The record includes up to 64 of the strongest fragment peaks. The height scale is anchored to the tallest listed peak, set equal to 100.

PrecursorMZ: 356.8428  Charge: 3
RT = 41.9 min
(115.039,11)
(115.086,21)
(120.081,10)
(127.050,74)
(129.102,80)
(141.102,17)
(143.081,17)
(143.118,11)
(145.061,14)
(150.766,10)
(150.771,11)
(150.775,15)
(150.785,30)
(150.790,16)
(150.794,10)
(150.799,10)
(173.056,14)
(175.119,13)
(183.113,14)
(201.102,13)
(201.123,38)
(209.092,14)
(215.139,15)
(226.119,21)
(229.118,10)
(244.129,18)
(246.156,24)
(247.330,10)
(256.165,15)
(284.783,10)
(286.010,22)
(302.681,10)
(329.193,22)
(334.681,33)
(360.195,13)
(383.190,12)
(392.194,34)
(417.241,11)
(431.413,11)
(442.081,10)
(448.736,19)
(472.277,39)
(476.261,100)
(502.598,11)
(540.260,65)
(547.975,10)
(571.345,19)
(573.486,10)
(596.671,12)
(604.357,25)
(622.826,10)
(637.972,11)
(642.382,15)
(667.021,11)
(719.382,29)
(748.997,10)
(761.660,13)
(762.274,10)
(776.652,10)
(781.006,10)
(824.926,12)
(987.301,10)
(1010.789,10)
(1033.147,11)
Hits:
#1 GDLDKFM(+15.99)AR [firm, 99%]
Chemical formula: C45H73N13O15S
Calculated mass: 1067.5070 Da
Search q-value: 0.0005
Precursor neutral mass: 1067.507 Da
Stretches of unproven order: G1-D2, F6-M7
Peaks accounted for: 120.081 imm(F), 145.061 a2, 173.056 b2, 175.119 y1, 246.156 y2, 302.681 y5-CH4SO++, 329.193 y3-CH4SO, 334.681 y5++, 360.195 y6-CH4SO++, 383.190 y6-H2O++, 392.194 y6++, 448.736 y7++, 476.261 y4-CH4SO, 540.260 y4, 604.357 y5-CH4SO, 719.382 y6-CH4SO

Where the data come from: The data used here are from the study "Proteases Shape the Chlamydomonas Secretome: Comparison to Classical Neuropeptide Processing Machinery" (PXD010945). This sample is of Chlamydomonas reinhardtii origin. Sample conditions: material: soluble secretome of mating gametes; extract: SDS-PAGE gel slice, tryptic digest. The digest was prepared with trypsin. The experiment used Orbitrap Fusion as its mass spectrometer.